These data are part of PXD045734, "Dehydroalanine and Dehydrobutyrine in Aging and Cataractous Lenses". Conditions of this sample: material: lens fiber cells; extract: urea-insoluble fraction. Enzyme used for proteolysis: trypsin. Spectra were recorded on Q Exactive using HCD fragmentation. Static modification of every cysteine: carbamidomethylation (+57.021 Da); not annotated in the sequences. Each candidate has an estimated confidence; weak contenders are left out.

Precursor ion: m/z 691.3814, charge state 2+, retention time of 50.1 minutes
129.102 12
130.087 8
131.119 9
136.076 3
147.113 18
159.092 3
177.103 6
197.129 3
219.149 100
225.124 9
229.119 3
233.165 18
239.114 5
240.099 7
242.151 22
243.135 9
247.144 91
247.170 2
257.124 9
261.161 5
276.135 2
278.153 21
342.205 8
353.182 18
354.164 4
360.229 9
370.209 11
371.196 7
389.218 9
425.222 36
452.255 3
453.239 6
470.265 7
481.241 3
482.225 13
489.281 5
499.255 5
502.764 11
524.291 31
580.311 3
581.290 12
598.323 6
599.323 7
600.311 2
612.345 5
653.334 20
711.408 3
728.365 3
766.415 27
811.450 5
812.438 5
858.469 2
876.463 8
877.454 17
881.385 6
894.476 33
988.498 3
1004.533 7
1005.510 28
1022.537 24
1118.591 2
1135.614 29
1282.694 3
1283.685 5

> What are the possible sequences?
VFLQQLEVFMK (confidence 99%)

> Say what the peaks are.
m/z 129.102: y1-H2O
m/z 130.087: y1-NH3
m/z 147.113: y1
m/z 219.149: a2
m/z 225.124: internal LE-H2O
m/z 229.119: internal EV
m/z 233.165: internal FL-CO
m/z 242.151: internal LQ
m/z 243.135: internal LE
m/z 247.144: b2
m/z 257.124: internal QQ
m/z 261.161: internal FL
m/z 278.153: y2
m/z 342.205: internal LEV
m/z 353.182: internal QLE-H2O
m/z 360.229: b3
m/z 370.209: internal LQQ
m/z 371.196: internal QLE
m/z 389.218: internal FLQ
m/z 425.222: y3
m/z 470.265: internal QLEV
m/z 499.255: internal QQLE
m/z 502.764: y8-H2O^2
m/z 524.291: y4
m/z 599.323: b5-NH3
m/z 653.334: y5
m/z 766.415: y6
m/z 858.469: b7
m/z 876.463: y7-H2O
m/z 877.454: y7-NH3
m/z 894.476: y7
m/z 1004.533: y8-H2O
m/z 1005.510: y8-NH3
m/z 1022.537: y8
m/z 1118.591: y9-NH3
m/z 1135.614: y9
m/z 1282.694: y10

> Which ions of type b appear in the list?
b2, b3 and b7.

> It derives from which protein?
Betaine--homocysteine S-methyltransferase 1 (BHMT, Q93088), residues 140 to 150.

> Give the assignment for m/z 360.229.
The m/z 360.229 peak is b3, meaning the first 3 residues (VFL), charge 1+.

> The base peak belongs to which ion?
Peak m/z 219.149 -> a2: the first 2 residues (VF), charge 1+, minus CO.